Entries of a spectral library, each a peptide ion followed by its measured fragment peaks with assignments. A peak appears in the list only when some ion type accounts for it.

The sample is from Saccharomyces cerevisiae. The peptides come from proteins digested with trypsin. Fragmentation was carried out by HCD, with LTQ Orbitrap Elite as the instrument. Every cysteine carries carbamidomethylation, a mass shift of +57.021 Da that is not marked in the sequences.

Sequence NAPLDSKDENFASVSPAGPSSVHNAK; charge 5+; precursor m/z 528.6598
m/z:532.779, i:9999, annotation:y(11)(2+)
m/z:896.462, i:5976, annotation:y(9)
m/z:576.295, i:4785, annotation:y(12)(2+)
m/z:158.092, i:4689, annotation:a(2)
m/z:120.081, i:4597, annotation:imm F
m/z:355.521, i:4069, annotation:y(11)(3+)
m/z:839.440, i:3935, annotation:y(8)
m/z:448.735, i:3361, annotation:y(9)(2+)
m/z:967.496, i:3103, annotation:y(10)
m/z:420.224, i:2744, annotation:y(8)(2+)
m/z:129.102, i:2649, annotation:y(1)-18
m/z:186.087, i:2597, annotation:b(2)
m/z:742.384, i:2307, annotation:y(7)
m/z:469.252, i:2243, annotation:y(4)
m/z:484.254, i:2009, annotation:y(10)(2+)
m/z:655.354, i:1813, annotation:y(6)
m/z:141.102, i:1639, annotation:internal AP-28
m/z:169.097, i:1485, annotation:internal AP
m/z:147.113, i:1330, annotation:y(1)
m/z:326.173, i:1307, annotation:internal PLD
m/z:226.119, i:1272, annotation:internal PAG
m/z:1064.549, i:1235, annotation:y(11)
m/z:187.107, i:1205, annotation:internal SV
m/z:332.193, i:1164, annotation:y(3)
m/z:159.113, i:1117, annotation:internal SV-28
m/z:185.092, i:1103, annotation:internal SP
m/z:568.317, i:995, annotation:y(5)
m/z:157.097, i:953, annotation:internal SP-28
m/z:669.344, i:931, annotation:y(14)(2+)
Match confidence: secure

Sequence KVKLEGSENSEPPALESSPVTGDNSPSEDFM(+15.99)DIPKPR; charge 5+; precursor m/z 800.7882
m/z:724.349, i:9999, annotation:y(12)(2+)
m/z:497.319, i:8676, annotation:y(4)
m/z:733.878, i:7201, annotation:b(14)(2+)
m/z:1201.605, i:7006, annotation:b(11)
m/z:961.435, i:6576, annotation:y(17)(2+)
m/z:790.421, i:5624, annotation:b(15)(2+)
m/z:1059.495, i:5268, annotation:y(19)(2+)
m/z:932.969, i:4160, annotation:b(18)-18(2+)
m/z:910.911, i:4121, annotation:y(16)(2+)
m/z:941.974, i:3647, annotation:b(18)(2+)
m/z:610.404, i:3554, annotation:y(5)
m/z:706.666, i:3376, annotation:y(19)(3+)
m/z:601.306, i:3015, annotation:b(11)(2+)
m/z:854.941, i:2583, annotation:b(16)(2+)
m/z:767.866, i:2345, annotation:y(13)(2+)
m/z:889.453, i:2077, annotation:b(17)-18(2+)
m/z:272.171, i:2024, annotation:y(2)
m/z:1040.034, i:1965, annotation:b(20)(2+)
m/z:824.887, i:1885, annotation:y(14)(2+)
m/z:649.833, i:1882, annotation:b(12)(2+)
m/z:952.923, i:1798, annotation:y(17)-17(2+)
m/z:508.276, i:1712, annotation:internal PPALE
m/z:692.348, i:1706, annotation:y(12)-64(2+)
m/z:169.133, i:1611, annotation:internal PV-28
m/z:1019.530, i:1537, annotation:y(8)
m/z:483.235, i:1426, annotation:y(12)(3+)
m/z:929.438, i:1413, annotation:y(17)-64(2+)
m/z:1447.691, i:1391, annotation:y(12)
m/z:266.149, i:1349, annotation:internal PPA
m/z:898.455, i:1324, annotation:b(17)(2+)
m/z:882.403, i:1295, annotation:y(15)(2+)
m/z:1050.987, i:1172, annotation:y(19)-17(2+)
m/z:1027.496, i:1153, annotation:y(19)-64(2+)
m/z:675.822, i:1097, annotation:y(11)(2+)
m/z:1010.968, i:1068, annotation:y(18)(2+)
m/z:872.468, i:1067, annotation:y(7)
m/z:379.234, i:1016, annotation:internal PPAL
m/z:1134.560, i:979, annotation:y(9)
m/z:197.128, i:977, annotation:internal PV
m/z:592.799, i:930, annotation:b(11)-17(2+)
m/z:902.405, i:922, annotation:y(16)-17(2+)
m/z:952.425, i:912, annotation:y(17)-18(2+)
m/z:781.409, i:904, annotation:b(15)-18(2+)
m/z:592.302, i:839, annotation:b(11)-18(2+)
m/z:1184.589, i:802, annotation:b(11)-17
m/z:429.163, i:801, annotation:internal PSED
m/z:1183.594, i:774, annotation:b(11)-18
Match confidence: secure

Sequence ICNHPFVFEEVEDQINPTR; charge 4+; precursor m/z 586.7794
m/z:487.262, i:9999, annotation:y(4)
m/z:600.351, i:5589, annotation:y(5)
m/z:373.218, i:5462, annotation:y(3)
m/z:637.287, i:4848, annotation:b(10)(2+)
m/z:120.080, i:4337, annotation:imm F
m/z:1273.565, i:3735, annotation:b(10)
m/z:868.414, i:3563, annotation:b(7)
m/z:843.432, i:2811, annotation:y(7)
m/z:1015.480, i:2028, annotation:b(8)
m/z:1144.521, i:1725, annotation:b(9)
m/z:572.766, i:1542, annotation:b(9)(2+)
m/z:711.378, i:1510, annotation:y(6)-17
m/z:972.472, i:1453, annotation:y(8)
m/z:728.403, i:1443, annotation:y(6)
m/z:175.118, i:1355, annotation:y(1)
m/z:470.236, i:964, annotation:y(4)-17
m/z:1372.637, i:912, annotation:b(11)
m/z:686.821, i:899, annotation:b(11)(2+)
Match confidence: secure